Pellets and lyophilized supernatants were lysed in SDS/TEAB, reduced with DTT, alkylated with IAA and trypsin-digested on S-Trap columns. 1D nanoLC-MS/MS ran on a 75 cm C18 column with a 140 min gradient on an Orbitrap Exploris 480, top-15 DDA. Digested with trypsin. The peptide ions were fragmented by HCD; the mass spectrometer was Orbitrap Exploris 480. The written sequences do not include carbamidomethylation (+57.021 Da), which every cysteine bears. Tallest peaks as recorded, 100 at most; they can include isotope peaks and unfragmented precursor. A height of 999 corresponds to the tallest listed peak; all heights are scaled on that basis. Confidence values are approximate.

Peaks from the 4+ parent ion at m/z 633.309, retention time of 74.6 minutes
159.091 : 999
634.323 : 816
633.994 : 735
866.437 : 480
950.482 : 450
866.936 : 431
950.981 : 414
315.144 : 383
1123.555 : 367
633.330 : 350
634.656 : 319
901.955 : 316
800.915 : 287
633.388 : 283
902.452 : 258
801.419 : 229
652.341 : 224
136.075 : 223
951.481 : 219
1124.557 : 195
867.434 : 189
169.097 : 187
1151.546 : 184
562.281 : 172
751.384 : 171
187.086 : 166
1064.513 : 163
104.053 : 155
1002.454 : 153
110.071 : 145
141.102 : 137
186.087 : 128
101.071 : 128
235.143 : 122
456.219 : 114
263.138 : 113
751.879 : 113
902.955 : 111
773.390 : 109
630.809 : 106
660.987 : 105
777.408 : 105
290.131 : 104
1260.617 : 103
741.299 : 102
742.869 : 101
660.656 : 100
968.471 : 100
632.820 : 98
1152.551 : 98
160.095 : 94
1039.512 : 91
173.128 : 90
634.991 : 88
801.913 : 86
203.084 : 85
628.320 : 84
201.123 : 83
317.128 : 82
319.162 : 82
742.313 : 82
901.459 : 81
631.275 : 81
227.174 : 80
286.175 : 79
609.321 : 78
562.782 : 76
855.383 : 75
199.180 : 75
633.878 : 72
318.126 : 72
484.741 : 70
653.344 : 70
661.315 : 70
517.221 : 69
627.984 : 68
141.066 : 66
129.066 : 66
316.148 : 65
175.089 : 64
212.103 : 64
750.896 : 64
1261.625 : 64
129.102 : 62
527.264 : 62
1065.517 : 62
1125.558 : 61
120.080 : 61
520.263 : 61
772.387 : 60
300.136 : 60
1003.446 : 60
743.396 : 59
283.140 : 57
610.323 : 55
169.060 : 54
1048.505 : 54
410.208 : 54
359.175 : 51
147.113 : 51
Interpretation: GAWMANPAMVQIHPTCIPVHGDK (near certain)
PTMs: only the fixed ones
Calculated mass: 2529.2079 Da
Bond coverage: 14 of 22
Neutral mass: 2529.207 Da
Explained peaks: 101.071 a2 | 104.053 M immonium | 110.071 H immonium | 129.066 b2 | 129.102 y1-H2O | 141.102 int. PA-CO | 147.113 y1 | 159.091 W immonium | 160.095 W immonium isotope | 169.097 int. PA | 175.089 int. MA-CO | 186.087 int. AN | 203.084 int. MA | 212.103 int. NP | 283.140 int. ANP | 290.131 int. WM-CO | 300.136 int. PAM | 315.144 b3 | 316.148 b3 isotope | 317.128 int. MAN | 318.126 int. WM | 319.162 y3 | 359.175 int. MVQ | 456.219 y4 | 517.221 b5 | 527.264 int. PAMVQ | 562.281 y10^2 | 562.782 y10^2 isotope | 630.809 y11^2 | 652.341 y6 | 653.344 y6 isotope | 742.869 y13-NH3^2 | 751.384 y13^2 | 751.879 y13^2 isotope | 800.915 y14^2 | 801.419 y14^2 isotope | 801.913 y14^2 2nd isotope | 866.437 y15^2 | 866.936 y15^2 isotope | 867.434 y15^2 2nd isotope | 901.955 y16^2 | 902.452 y16^2 isotope | 902.955 y16^2 2nd isotope | 950.482 y17^2 | 950.981 y17^2 isotope | 951.481 y17^2 2nd isotope | 1123.555 y10 | 1124.557 y10 isotope | 1125.558 y10 2nd isotope | 1260.617 y11 | 1261.625 y11 isotope